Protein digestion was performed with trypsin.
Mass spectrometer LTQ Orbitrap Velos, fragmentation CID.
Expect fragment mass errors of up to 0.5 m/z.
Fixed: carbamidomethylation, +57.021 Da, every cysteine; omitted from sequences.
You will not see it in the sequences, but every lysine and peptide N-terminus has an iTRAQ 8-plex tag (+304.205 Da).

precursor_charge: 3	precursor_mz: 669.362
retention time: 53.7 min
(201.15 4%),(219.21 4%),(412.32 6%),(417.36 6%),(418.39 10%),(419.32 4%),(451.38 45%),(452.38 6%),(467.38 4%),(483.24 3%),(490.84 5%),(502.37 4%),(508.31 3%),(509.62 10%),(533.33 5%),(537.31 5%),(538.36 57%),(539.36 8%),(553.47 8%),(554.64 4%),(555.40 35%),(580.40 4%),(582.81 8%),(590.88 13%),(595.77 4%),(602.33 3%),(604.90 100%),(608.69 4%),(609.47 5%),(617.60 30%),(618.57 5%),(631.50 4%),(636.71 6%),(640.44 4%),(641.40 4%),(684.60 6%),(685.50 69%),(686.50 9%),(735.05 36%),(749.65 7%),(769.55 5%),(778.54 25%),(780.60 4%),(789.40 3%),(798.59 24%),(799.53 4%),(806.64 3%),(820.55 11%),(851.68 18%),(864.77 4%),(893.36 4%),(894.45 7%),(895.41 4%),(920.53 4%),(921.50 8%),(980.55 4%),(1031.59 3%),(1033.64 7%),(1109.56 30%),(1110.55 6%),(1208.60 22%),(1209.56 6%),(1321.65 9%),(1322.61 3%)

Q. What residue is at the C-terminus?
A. Lysine, written K.

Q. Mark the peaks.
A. y1 +K (451.38); y2 +S (538.36); y3 +F (685.50); y4 +L (798.59); b1 +L (418.39); b2 +D (533.33); b5 +SEA (820.55); b6 +C (980.55); b6(2+) (490.84); b7 +E (1109.56); b7(2+) (555.40); b8 +V (1208.60); b8(2+) (604.90); b9 +L (1321.65); b10(2+) +F (735.05); b11(2+) +S (778.54); y4-H2O (780.60); b3-H2O (602.33); b11-H2O(2+) (769.55); y1 13C (452.38); y2 13C (539.36); y3 13C (686.50); y4 13C (799.53); b7 13C (1110.55); b8 13C (1209.56); b9 13C (1322.61)

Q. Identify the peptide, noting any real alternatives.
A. LDSEACEVLFSK 99%

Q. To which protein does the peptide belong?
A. E3 ubiquitin-protein ligase UBR4 (Ubr4, Q2TL32, Rattus norvegicus), residues 950 to 961 (not unique: other genes encoding it, 1).

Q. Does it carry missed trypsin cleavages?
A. No.